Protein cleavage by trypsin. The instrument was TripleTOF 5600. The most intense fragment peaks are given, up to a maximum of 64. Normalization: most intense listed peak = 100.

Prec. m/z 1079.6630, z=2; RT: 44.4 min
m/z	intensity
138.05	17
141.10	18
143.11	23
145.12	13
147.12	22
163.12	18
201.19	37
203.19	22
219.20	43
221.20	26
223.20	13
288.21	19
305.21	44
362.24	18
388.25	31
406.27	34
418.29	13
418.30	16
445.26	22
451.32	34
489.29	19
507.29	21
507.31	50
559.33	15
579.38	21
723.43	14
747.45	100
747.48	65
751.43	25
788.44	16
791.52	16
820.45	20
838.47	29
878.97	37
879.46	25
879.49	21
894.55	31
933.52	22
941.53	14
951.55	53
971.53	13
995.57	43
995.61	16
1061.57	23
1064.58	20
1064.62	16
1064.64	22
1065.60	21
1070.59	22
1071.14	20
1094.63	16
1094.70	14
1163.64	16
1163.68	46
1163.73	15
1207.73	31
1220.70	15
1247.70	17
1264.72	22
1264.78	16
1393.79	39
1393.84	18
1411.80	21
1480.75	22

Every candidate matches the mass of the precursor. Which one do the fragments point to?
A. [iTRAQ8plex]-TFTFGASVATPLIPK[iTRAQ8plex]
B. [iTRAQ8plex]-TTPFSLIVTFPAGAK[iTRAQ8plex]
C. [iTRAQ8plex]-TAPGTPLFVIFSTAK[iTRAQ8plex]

B
The b and y ion matches total 2 for A, 14 for B and 2 for C.

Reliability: confident, 99%
Assignments:
ion	m/z
cleaved tag	305.21
b1	406.27
y1	451.32
y7-H2O^2	489.29
b2	507.31
y3	579.38
y5	747.48
b4	751.43
b5-H2O	820.45
b5	838.47
y6	894.55
b6-H2O	933.52
b6	951.55
y7	995.57
b7	1064.64
parent-NH3^2	1071.14
b8	1163.68
y9	1207.73
b10-H2O	1393.79
b10	1411.80